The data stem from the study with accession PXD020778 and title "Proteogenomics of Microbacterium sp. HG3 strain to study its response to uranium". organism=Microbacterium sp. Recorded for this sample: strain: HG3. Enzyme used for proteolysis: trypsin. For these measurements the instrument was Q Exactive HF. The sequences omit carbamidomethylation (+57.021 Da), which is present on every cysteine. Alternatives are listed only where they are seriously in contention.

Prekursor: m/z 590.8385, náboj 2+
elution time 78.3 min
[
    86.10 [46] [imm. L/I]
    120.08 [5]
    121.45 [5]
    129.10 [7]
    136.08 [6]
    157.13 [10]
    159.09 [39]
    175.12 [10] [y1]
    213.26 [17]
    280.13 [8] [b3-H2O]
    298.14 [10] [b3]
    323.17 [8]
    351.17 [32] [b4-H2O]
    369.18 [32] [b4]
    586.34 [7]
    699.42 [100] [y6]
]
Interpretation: (pyro)-QVSALPVSQLR (confidence 90%)
Modifications: cyclisation to pyroglutamate on the N-terminus; Mass error: +1.1 ppm; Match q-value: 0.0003; Measured neutral mass: 1179.662 Da; Order not shown by the fragments: Q1-S3, P6-L10